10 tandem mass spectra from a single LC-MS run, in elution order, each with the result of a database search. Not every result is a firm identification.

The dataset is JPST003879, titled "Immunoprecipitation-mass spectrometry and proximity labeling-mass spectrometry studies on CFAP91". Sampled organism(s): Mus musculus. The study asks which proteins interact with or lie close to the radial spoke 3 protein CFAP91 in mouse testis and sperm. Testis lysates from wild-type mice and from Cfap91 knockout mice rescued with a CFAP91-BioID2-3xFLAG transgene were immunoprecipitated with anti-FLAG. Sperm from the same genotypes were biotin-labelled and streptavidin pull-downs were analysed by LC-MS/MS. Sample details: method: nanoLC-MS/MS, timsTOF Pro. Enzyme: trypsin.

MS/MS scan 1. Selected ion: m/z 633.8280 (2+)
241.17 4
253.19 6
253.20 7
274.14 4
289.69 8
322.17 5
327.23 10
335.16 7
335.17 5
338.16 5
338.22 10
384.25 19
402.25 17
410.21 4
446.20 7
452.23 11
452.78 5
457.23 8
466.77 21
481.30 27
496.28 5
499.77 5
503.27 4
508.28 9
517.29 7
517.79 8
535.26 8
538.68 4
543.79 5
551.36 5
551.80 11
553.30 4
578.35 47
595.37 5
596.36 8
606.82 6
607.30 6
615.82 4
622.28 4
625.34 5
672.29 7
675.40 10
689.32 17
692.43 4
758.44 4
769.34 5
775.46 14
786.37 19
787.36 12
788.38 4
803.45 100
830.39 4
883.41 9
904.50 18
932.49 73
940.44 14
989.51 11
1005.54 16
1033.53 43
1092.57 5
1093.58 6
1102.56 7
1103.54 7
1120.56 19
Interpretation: (+57.02)-LRGPPPQETSQ
Match probability: 70%
Peak labels: 517.29 [b9²⁺], 517.79 [b9²⁺+i], 578.35 [b5], 672.29 [y6-NH3], 675.40 [b6], 689.32 [y6], 769.34 [y7-NH3], 775.46 [a7], 786.37 [y7], 803.45 [b7], 883.41 [y8], 904.50 [a8], 932.49 [b8], 940.44 [y9], 1005.54 [a9], 1033.53 [b9], 1102.56 [b10-H2O], 1103.54 [b10-NH3], 1120.56 [b10]

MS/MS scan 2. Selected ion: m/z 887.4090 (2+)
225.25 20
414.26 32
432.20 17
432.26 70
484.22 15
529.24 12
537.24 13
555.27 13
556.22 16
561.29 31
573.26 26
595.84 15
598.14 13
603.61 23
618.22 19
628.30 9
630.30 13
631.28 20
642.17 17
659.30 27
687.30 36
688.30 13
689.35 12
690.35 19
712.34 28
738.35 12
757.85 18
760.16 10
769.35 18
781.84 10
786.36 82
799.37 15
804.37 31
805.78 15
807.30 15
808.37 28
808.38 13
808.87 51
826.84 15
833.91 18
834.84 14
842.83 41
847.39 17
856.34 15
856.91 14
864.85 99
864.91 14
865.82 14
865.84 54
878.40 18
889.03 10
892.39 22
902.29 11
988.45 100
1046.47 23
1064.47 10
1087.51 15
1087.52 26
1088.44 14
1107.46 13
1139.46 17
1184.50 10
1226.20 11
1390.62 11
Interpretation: (+57.02)-TPESTNVPSDQEPTSK
Match probability: 40%
Peak labels: 561.29 [y5], 573.26 [b5], 628.30 [int(PESTNV)], 659.30 [a6], 687.30 [b6], 689.35 [y6], 769.35 [b7-NH3], 786.36 [b7], 799.37 [y15-H2O²⁺], 804.37 [y7], 808.37 [y15²⁺], 808.87 [y15²⁺+i], 878.40 [p-H2O²⁺], 988.45 [y9], 1087.52 [y10]

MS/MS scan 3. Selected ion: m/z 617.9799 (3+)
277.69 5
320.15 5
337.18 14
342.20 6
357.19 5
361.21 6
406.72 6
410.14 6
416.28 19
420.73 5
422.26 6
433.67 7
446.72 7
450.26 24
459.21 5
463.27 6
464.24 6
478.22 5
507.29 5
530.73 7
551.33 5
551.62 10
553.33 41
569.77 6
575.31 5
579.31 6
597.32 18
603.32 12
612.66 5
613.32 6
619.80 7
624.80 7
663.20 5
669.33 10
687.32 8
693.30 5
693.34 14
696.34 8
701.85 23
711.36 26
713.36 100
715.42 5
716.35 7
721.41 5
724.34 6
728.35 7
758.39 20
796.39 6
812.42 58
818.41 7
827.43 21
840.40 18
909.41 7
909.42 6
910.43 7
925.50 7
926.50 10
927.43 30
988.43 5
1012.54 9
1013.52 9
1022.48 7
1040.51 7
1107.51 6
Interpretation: (+57.02)-AAHIFNESLVC(+57.02)HQIR
Match probability: 35%
Alternatives: AAH(+57.02)IFNESLVC(+57.02)HQIR (confidence 30%)
The doubt is over which residue is modified.
Peak labels for the first candidate: 579.31 [b5-H2O], 597.32 [b5], 619.80 [y10-NH3²⁺], 701.85 [y11²⁺], 711.36 [b6], 713.36 [y5], 758.39 [y12²⁺], 812.42 [y6], 818.41 [y13-NH3²⁺], 840.40 [b7], 909.42 [b8-H2O], 925.50 [y7], 927.43 [b8], 1012.54 [y8], 1040.51 [b9]

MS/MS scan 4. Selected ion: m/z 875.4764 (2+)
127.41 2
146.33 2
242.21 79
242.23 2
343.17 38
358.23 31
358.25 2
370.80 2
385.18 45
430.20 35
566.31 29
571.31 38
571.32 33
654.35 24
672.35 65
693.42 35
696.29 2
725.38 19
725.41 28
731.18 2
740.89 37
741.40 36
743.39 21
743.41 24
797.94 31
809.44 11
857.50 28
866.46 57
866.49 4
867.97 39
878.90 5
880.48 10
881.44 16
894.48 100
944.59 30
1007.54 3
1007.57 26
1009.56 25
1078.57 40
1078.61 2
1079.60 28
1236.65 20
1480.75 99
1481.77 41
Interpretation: (+57.02)-VLSVDTALSIQAHPNK
Match probability: 40%
Peak labels: 566.31 [y5], 571.31 [b5], 654.35 [b6-H2O], 672.35 [b6], 725.38 [b7-H2O], 740.89 [y14²⁺], 743.39 [b7], 866.46 [p-H2O²⁺], 894.48 [y8], 1007.57 [y9], 1078.61 [y10], 1480.75 [y14]

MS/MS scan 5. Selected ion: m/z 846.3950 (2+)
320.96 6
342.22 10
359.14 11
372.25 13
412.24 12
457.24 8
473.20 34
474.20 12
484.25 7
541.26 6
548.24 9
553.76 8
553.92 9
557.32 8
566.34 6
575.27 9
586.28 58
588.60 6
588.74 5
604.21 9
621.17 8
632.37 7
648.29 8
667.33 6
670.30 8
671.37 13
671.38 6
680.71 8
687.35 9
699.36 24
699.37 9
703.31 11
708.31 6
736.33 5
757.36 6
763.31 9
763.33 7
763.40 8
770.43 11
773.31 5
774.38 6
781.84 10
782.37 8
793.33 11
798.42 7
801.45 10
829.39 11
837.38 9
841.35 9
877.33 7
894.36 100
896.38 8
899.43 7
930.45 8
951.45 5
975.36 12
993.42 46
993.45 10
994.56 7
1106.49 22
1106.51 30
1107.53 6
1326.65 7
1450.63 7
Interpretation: LEDDILVMDD(+57.02)QNSK
Match probability: 35%
Peak labels: 553.76 [y9²⁺], 586.28 [b5], 648.29 [y5], 699.36 [b6], 763.31 [y6], 770.43 [a7], 798.42 [b7], 837.38 [p-H2O²⁺], 877.33 [y7-NH3], 894.36 [y7], 993.42 [y8], 1106.51 [y9]

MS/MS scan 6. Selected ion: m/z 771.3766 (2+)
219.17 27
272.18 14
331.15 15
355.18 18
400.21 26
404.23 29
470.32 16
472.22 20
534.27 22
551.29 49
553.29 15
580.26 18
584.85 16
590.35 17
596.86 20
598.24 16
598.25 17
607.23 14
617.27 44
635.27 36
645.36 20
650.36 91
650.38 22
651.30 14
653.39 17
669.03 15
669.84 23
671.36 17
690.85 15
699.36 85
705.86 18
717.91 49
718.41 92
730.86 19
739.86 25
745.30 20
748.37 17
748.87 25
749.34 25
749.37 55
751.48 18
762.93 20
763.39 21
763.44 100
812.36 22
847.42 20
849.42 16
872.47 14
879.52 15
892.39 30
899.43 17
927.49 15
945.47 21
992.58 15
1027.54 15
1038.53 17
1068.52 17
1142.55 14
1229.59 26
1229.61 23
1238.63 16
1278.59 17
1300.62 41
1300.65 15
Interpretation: (+57.02)-SPASDTYIVFGEAK
Match probability: 85%
Precursor error: -1.5 ppm | Residues whose order the peaks leave open: T6-Y7, F10-K14
Peak labels: 534.27 [y5-NH3], 551.29 [y5], 598.24 [b6-H2O], 635.27 [int(PASDTY)], 650.36 [y6], 690.85 [y13-NH3²⁺], 699.36 [y13²⁺], 763.44 [y7], 892.39 [b8], 1027.54 [y9], 1142.55 [y10], 1229.61 [y11], 1300.65 [y12]

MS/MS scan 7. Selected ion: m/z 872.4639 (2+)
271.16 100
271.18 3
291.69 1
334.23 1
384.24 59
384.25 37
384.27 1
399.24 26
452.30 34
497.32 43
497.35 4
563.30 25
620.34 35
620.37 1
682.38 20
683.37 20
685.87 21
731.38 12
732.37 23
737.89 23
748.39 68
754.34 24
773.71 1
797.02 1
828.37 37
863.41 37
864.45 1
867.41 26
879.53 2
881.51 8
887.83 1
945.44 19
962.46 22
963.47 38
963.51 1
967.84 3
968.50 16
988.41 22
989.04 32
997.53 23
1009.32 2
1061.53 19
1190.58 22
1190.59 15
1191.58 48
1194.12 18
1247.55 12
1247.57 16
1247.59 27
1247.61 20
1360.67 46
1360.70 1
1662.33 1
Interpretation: no peptide assigned

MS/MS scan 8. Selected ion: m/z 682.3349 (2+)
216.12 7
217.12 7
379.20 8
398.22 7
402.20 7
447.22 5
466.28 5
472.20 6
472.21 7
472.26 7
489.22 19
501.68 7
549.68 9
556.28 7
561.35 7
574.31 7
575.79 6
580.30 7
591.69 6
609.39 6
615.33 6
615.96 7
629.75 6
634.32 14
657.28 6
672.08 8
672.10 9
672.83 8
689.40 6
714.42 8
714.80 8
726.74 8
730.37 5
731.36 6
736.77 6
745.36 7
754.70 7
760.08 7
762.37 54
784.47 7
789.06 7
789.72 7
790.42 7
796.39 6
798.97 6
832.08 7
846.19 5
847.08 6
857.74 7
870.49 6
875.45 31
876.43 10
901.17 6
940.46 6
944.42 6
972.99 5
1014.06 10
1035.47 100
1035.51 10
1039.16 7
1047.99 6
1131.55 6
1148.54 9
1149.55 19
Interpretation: (+57.02)-SAIC(+57.02)IQSWWR
Match probability: 65%
Peak labels: 634.32 [y4], 730.37 [b6], 762.37 [y5], 875.45 [y6], 1035.47 [y7], 1131.55 [y8-NH3], 1148.54 [y8]

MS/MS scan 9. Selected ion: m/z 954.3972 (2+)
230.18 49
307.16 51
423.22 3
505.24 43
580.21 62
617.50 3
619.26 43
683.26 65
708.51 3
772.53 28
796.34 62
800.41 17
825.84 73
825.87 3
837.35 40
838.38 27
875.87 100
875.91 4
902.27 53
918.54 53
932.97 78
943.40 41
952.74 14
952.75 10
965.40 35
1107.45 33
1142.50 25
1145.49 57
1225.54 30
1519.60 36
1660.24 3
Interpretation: (+57.02)-TVMDDFAQFLDTC(+57.02)C(+57.02)K
Match probability: 65%
Peak labels: 683.26 [y5], 796.34 [y6], 825.84 [y13²⁺], 837.35 [b7], 943.40 [y7], 965.40 [b8], 1142.50 [y9], 1225.54 [b10], 1519.60 [y12]

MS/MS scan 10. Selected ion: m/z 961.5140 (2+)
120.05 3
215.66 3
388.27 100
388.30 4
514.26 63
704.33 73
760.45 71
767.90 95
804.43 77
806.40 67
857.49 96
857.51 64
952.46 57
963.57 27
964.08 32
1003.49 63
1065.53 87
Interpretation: (+57.02)-RVDFETFLPMLQAVAK
Match probability: 20%
Alternatives: RVD(+57.02)FETFLPMLQAVAK (confidence 5%); RVDFE(+57.02)TFLPMLQAVAK (confidence 5%)
The doubt is over which residue is modified.
Peak labels for the first candidate: 704.33 [b5], 760.45 [y7], 767.90 [b12²⁺], 857.49 [y8], 952.46 [b7], 1065.53 [b8]